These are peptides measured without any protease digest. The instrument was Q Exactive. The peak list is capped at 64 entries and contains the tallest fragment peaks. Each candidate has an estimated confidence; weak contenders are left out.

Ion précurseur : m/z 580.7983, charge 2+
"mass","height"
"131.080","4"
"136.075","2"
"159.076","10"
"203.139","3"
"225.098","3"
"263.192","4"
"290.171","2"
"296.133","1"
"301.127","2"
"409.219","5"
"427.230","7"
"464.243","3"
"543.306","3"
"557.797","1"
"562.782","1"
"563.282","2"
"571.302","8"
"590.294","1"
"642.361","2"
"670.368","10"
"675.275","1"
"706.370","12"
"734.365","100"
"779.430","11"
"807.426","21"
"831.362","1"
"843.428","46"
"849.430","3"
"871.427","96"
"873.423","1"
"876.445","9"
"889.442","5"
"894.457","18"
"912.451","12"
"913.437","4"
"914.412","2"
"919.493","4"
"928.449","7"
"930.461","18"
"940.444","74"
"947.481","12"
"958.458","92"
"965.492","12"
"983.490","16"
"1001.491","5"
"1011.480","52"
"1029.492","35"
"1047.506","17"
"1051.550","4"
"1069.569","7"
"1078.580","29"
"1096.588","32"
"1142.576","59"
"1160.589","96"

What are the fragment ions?
203.139 y2 +AL, 290.171 y3 +S, 427.230 y4 +H, 590.294 y5 +Y, 571.302 b5, 734.365 b6 +Y, 871.427 b7 +H, 958.458 b8 +S, 1029.492 b9 +A, 409.219 y4-H2O, 670.368 b6-CH4SO, 807.426 b7-CH4SO, 894.457 b8-CH4SO, 940.444 b8-H2O, 965.492 b9-CH4SO, 1011.480 b9-H2O, 543.306 a5, 706.370 a6, 843.428 a7, 930.461 a8, 1160.589 p, 159.076 int SA, 225.098 int HS, 301.127 int YH, 136.075 imm(Y)

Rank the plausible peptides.
M[Oxidation]PRGIYHSAL
Confidence: 99%